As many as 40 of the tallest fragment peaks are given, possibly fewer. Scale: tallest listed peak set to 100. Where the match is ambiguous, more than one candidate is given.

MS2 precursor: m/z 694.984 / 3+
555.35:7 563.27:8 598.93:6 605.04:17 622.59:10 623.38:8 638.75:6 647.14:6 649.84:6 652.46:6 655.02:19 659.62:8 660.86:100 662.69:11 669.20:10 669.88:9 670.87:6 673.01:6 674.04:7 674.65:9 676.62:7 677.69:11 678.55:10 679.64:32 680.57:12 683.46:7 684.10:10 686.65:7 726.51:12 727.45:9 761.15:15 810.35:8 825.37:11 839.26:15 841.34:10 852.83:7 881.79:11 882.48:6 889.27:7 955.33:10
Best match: M[Oxidation]VRPDNC[Carbamidomethyl]PEELYQLM[Oxidation]R [98%]
Mods: oxidation on M1, carbamidomethylation on C7 and oxidation on M15 | Calculated mass: 2081.9333 Da | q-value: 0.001 | From protein: Tyrosine-protein kinase Lck (LCK, P06239) | Protein positions: 459-474 | Organism: Homo sapiens | Precursor neutral mass: 2081.930 Da
Fragment annotation:
555.35 7 ?
563.27 8 y4
598.93 6 ?
605.04 17 ?
622.59 10 b10²⁺
623.38 8 ?
638.75 6 ?
647.14 6 ?
649.84 6 ?
652.46 6 ?
655.02 19 ?
659.62 8 ?
660.86 100 ?
662.69 11 ?
669.20 10 ?
669.88 9 ?
670.87 6 ?
673.01 6 ?
674.04 7 ?
674.65 9 ?
676.62 7 ?
677.69 11 y10²⁺
678.55 10 ?
679.64 32 b11²⁺
680.57 12 ?
683.46 7 ?
684.10 10 ?
686.65 7 ?
726.51 12 y5 or y11-NH3²⁺
727.45 9 ?
761.15 15 b12²⁺
810.35 8 ?
825.37 11 ?
839.26 15 y6
841.34 10 y13²⁺
852.83 7 ?
881.79 11 b14²⁺
882.48 6 ?
889.27 7 b7
955.33 10 b15²⁺

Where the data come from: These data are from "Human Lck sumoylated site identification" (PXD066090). Organism of origin: Homo sapiens. Experimental condition: strain: HEK293T; material: cells; genotype: overexpression of Flag-Lck and Myc-SUMO1 T95R; extract: anti-Flag immunoprecipitate, SDS-PAGE gel band. Peptides were produced with trypsin as the protease. Acquisition details: instrument LTQ Orbitrap Elite, fragmentation CID. Fragment m/z values are accurate only to about 0.5.